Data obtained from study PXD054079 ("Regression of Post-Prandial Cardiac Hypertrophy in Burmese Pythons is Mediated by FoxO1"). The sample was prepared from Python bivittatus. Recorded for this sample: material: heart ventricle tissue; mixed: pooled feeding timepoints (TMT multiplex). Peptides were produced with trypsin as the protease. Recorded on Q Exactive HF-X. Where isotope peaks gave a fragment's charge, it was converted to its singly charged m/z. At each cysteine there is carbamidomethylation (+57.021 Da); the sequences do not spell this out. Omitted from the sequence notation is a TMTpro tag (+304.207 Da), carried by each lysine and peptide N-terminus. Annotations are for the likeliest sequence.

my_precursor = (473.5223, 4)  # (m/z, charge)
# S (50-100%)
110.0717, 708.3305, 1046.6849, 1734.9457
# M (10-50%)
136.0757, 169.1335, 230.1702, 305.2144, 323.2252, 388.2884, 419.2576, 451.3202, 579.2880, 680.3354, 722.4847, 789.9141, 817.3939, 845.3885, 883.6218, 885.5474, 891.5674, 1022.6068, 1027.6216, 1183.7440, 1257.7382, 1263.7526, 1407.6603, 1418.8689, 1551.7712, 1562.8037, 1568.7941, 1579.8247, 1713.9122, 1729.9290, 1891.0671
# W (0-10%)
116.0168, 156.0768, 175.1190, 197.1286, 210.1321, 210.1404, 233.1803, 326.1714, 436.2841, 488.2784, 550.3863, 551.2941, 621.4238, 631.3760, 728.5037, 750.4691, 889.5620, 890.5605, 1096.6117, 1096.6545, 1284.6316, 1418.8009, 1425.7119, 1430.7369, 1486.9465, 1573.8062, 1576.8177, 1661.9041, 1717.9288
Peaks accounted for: {"immonium H": 110.0717, "immonium Y": 136.0757, "whole tag": 305.2144, "b1": 419.2576, "y1": 451.3202, "a2": 551.2941, "b2": 579.2880, "a3": 680.3354, "b3": 708.3305, "a4": 817.3939, "b4": 845.3885, "y2": 883.6218, "y3": 1046.6849, "y4": 1183.7440, "prec": 1891.0671}
Proposed peptide: NCEHYKK
Probability: 99%
Modified residues: only the fixed ones
Error: -0.1 ppm
Intensity explained: 48%
Backbone bonds with an ion: 6 of 6
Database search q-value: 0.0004
From protein: Serum albumin B-like (LOC112542815, A0A9F5J8J5)
Taxon: Python bivittatus